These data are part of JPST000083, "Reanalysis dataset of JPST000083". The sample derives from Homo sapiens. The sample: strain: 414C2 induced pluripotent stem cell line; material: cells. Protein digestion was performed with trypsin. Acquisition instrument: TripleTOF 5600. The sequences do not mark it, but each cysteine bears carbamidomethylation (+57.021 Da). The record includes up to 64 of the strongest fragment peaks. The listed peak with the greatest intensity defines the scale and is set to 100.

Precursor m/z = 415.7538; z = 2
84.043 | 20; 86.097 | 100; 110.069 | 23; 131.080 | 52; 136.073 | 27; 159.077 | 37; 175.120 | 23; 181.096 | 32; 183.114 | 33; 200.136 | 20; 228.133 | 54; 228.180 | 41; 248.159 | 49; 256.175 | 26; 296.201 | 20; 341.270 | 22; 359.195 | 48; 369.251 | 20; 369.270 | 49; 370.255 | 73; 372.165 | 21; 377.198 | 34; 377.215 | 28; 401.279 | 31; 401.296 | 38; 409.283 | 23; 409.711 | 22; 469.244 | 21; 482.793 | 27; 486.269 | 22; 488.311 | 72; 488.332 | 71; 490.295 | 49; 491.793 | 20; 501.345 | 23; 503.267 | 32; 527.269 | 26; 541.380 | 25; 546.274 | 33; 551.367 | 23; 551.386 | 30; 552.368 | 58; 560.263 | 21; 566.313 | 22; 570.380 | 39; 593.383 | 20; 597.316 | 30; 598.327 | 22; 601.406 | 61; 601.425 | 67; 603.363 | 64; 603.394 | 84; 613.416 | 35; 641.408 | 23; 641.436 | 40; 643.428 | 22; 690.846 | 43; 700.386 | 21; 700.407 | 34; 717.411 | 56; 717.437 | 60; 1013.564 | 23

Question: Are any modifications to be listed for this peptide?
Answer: Negative.

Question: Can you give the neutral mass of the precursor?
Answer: 829.493 Da. Working: subtract the proton mass 1.00728 from the m/z, then multiply by 2.

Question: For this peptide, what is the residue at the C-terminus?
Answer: Lysine, K.

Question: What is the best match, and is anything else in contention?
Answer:
1. LNLLETK - probable, 90%
2. INIIETK - outside chance, 5%
The I/L forms fit the peaks equally well.

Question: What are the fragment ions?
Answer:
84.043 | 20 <immonium E-H2O>; 86.097 | 100 <immonium L/I>; 110.069 | 23 <n/a>; 131.080 | 52 <n/a>; 136.073 | 27 <n/a>; 159.077 | 37 <n/a>; 175.120 | 23 <n/a>; 181.096 | 32 <n/a>; 183.114 | 33 <n/a>; 200.136 | 20 <a2>; 228.133 | 54 <b2>; 228.180 | 41 <n/a>; 248.159 | 49 <y2>; 256.175 | 26 <n/a>; 296.201 | 20 <n/a>; 341.270 | 22 <n/a>; 359.195 | 48 <y3-H2O>; 369.251 | 20 <n/a>; 369.270 | 49 <n/a>; 370.255 | 73 <n/a>; 372.165 | 21 <n/a>; 377.198 | 34 <y3>; 377.215 | 28 <n/a>; 401.279 | 31 <n/a>; 401.296 | 38 <n/a>; 409.283 | 23 <n/a>; 409.711 | 22 <n/a>; 469.244 | 21 <n/a>; 482.793 | 27 <n/a>; 486.269 | 22 <n/a>; 488.311 | 72 <n/a>; 488.332 | 71 <n/a>; 490.295 | 49 <y4>; 491.793 | 20 <n/a>; 501.345 | 23 <n/a>; 503.267 | 32 <n/a>; 527.269 | 26 <n/a>; 541.380 | 25 <n/a>; 546.274 | 33 <n/a>; 551.367 | 23 <n/a>; 551.386 | 30 <n/a>; 552.368 | 58 <n/a>; 560.263 | 21 <n/a>; 566.313 | 22 <b5-NH3>; 570.380 | 39 <n/a>; 593.383 | 20 <n/a>; 597.316 | 30 <n/a>; 598.327 | 22 <n/a>; 601.406 | 61 <n/a>; 601.425 | 67 <n/a>; 603.363 | 64 <y5>; 603.394 | 84 <n/a>; 613.416 | 35 <n/a>; 641.408 | 23 <n/a>; 641.436 | 40 <n/a>; 643.428 | 22 <n/a>; 690.846 | 43 <n/a>; 700.386 | 21 <y6-NH3>; 700.407 | 34 <n/a>; 717.411 | 56 <y6>; 717.437 | 60 <n/a>; 1013.564 | 23 <n/a>

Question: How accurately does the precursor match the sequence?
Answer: The calculated m/z equals 415.7527; accordingly, the error equals +2.6 ppm.